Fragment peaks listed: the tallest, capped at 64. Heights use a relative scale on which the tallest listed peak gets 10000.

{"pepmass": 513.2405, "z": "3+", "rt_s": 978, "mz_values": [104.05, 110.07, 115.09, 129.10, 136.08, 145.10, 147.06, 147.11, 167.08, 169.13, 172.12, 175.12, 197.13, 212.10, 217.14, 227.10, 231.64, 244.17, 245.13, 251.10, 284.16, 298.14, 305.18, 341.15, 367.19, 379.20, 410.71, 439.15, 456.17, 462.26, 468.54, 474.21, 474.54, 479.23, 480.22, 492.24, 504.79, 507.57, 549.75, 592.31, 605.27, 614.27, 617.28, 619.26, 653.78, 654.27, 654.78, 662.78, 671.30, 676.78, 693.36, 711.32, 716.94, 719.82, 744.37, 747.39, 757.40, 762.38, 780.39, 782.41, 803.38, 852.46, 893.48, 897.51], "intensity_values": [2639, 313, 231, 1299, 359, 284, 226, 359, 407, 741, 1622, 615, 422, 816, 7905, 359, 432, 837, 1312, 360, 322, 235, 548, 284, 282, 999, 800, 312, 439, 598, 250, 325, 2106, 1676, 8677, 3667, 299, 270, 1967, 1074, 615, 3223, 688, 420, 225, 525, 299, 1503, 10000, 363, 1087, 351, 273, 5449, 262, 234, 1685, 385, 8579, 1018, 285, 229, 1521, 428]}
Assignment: VPNEDYSVGDRMR
Reliability: secure, 99%
Other contenders: none in contention
Calculated mass: 1536.6991 Da
Error: +0.4 ppm
Bonds covered: 9 of 12
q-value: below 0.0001
Source protein: Transcription termination/antitermination protein NusA (nusA, B2UQQ4)
Measured neutral mass: 1536.700 Da
Residues the ladder does not order: V8-D10, R11-M12
Fragment assignments: [(671.30, "y11++"), (480.22, "y12+++"), (719.82, "y12++"), (492.24, "y8++"), (614.27, "y10++"), (104.05, "M immonium"), (549.75, "y9++"), (662.78, "y11-NH3++"), (212.10, "int(PN)"), (410.71, "y7++"), (169.13, "a2"), (617.28, "y5-NH3"), (175.12, "y1"), (605.27, "y10-H2O++"), (462.26, "y3"), (456.17, "int(PNED)"), (231.64, "y3++"), (197.13, "b2"), (251.10, "int(YS)"), (136.08, "Y immonium"), (711.32, "y12-NH3++"), (803.38, "y7-NH3"), (341.15, "int(PNE)"), (367.19, "y6++"), (507.57, "precursor-NH3+++")]

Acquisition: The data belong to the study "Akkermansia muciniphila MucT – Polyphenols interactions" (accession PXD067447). The analysed material came from Akkermansia muciniphila ATCC BAA-835. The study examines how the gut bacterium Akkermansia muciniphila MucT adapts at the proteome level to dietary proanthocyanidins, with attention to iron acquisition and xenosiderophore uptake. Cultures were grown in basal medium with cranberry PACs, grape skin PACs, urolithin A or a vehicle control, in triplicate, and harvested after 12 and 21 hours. enzyme=trypsin. Run on Orbitrap Exploris 480, fragmented with HCD.